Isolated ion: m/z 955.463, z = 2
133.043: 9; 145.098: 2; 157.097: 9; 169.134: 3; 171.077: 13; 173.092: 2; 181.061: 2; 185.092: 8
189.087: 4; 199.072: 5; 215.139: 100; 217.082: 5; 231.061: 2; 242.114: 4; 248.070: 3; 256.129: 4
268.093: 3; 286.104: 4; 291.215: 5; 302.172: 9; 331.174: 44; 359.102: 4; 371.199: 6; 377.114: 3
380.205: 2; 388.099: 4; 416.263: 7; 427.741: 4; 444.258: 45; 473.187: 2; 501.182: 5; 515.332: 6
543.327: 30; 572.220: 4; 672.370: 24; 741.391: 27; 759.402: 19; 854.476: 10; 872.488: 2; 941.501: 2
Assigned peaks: 215.139 -> y2+ +PV, 302.172 -> y3+ +S, 331.174 -> b2+ +[+144.1021]-AD, 444.258 -> b3+ +L, 543.327 -> b4+ +V, 672.370 -> b5+ +E, 759.402 -> b6+ +S, 872.488 -> b7+ +L, 741.391 -> b6-H2O+, 854.476 -> b7-H2O+, 416.263 -> a3+, 515.332 -> a4+, 145.098 -> int(TA-CO), 157.097 -> int(SP-CO), 171.077 -> int(ST-H2O), 173.092 -> int(TA), 185.092 -> int(SP), 189.087 -> int(ST), 199.072 -> int(ES-H2O), 217.082 -> int(ES), 248.070 -> int(C[+57.0215]S), 359.102 -> int(C[+57.0215]SE-H2O), 377.114 -> int(C[+57.0215]SE), 133.043 -> imm(C(cam))
Interpretation: [+144.1021]-ADLVESLC[+57.0215]SESTATSPV
Confidence: firm, 99%
Mods: an iTRAQ 4-plex tag on the N-terminus and carbamidomethylation on C8 | Elemental formula: C76[13C]3H132N19[15N]O32S | Monoisotopic mass: 1908.9108 Da | Explained intensity: 87% | Organism: Homo sapiens | Measured neutral mass: 1908.911 Da | Order not fixed by the main ion series: A1-D2, C8-T14, P16-V17

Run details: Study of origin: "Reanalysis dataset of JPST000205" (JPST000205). The analysed material came from Homo sapiens. Conditions of this sample: strain: HCT116; material: cells; health: colorectal cancer; itraq mix: metastatic clone (116, 117) vs non-metastatic parent clone (114, 115). Peptides were generated by digestion with trypsin. Note that the instrument was LTQ Orbitrap Velos.